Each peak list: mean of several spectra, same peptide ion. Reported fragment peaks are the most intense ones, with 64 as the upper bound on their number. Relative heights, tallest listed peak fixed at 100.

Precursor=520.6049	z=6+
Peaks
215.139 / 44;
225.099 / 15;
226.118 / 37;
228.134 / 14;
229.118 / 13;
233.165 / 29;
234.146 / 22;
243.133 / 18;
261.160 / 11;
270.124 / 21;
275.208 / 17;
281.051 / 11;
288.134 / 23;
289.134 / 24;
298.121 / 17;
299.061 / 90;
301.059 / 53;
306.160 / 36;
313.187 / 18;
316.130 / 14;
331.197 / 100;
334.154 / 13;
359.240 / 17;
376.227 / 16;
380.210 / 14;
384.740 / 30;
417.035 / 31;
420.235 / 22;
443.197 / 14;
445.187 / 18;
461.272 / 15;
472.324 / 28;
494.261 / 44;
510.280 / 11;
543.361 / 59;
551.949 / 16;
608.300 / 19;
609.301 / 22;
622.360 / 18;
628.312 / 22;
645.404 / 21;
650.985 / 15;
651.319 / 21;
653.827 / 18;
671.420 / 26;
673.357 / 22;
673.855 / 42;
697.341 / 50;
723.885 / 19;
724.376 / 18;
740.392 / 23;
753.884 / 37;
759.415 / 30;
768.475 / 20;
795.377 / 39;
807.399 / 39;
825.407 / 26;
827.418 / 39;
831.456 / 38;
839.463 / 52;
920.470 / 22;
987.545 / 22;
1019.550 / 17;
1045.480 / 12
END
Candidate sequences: {"VLGKPQTDPTLEWFLSHC[+57.0215]HIHKYPSK": 0.90}
PTMs: carbamidomethylation on C18 | Matched intensity: 32% | Cleavages seen: 11 of 25 | Source protein: DNA-binding transcriptional dual regulator CRP (crp, P0ACJ8) | Residues: 2-27 | Taxon: Escherichia coli
Identified fragments: y_2 234.146, y_3-H2O 313.187, y_3 331.197, y_6++ 380.210, b_8++ 420.235, y_4 494.261, b_10-H2O++ 510.280, y_13+++ 551.949, y_5 622.360, y_10++ 653.827, y_11++ 697.341, b_13-H2O++ 724.376, y_12++ 753.884, y_6 759.415, y_13++ 827.418, b_8 839.463, y_14++ 920.470, b_10-H2O 1019.550

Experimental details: The sample was sourced from Escherichia coli. Fragment ions were generated by HCD.